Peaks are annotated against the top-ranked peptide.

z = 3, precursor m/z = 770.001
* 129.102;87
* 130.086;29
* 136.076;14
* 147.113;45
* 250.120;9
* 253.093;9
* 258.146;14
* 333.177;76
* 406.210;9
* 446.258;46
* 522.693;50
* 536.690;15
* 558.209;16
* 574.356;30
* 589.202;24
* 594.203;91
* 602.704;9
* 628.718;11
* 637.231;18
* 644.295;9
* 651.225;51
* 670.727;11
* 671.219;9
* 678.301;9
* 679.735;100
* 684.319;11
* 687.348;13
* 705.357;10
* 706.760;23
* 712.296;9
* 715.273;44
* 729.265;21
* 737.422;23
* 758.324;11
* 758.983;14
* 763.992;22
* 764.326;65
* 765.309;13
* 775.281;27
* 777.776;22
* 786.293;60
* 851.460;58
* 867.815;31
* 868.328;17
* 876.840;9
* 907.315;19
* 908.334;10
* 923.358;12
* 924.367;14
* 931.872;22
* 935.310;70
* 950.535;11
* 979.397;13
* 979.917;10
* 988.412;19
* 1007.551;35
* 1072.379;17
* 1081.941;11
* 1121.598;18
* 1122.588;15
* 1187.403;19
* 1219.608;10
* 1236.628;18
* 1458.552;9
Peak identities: y1 +K 147.11, y3 +GE 333.18, y4 +I 446.26, y5 +K 574.36, y6 +Y 737.42, y7 +N 851.46, y8 +V 950.54, y9 +G 1007.55, y10 +N 1121.60, y11 +D 1236.63, y12^2 +H 687.35, b5 589.20, b6 +W 775.28, b7 +C(+57.02) 935.31, b8 +H 1072.38, b8^2 536.69, b9 +D 1187.40, b9^2 594.20, b10^2 +N 651.23, b11^2 +G 679.74, b12^2 +V 729.27, b13^2 +N 786.29, b14^2 +Y 867.82, b15^2 +K 931.87, b16^2 +I 988.41, y1-18 129.10, y1-17 130.09, y2-18 258.15, y11-17 1219.61, b11-18^2 670.73, b11-17^2 671.22, b13-17^2 777.78, b15-17^2 923.36, b16-18^2 979.40, a7 907.32, precursor-18^3 763.99, precursor-17^3 764.33, int HD 253.09, int NYK 406.21, Y immonium 136.08
Call: C(+39.99)DSSRWC(+57.02)HDNGVNYKIGEK, moderate

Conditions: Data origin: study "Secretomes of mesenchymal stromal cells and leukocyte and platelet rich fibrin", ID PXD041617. Taxonomy: Homo sapiens. Sample conditions: material: L-PRF conditioned medium; extract: conditioned medium, 3 kDa ultrafiltration. The protease here was trypsin. The instrument was LTQ Orbitrap Elite, and the fragmentation method was HCD.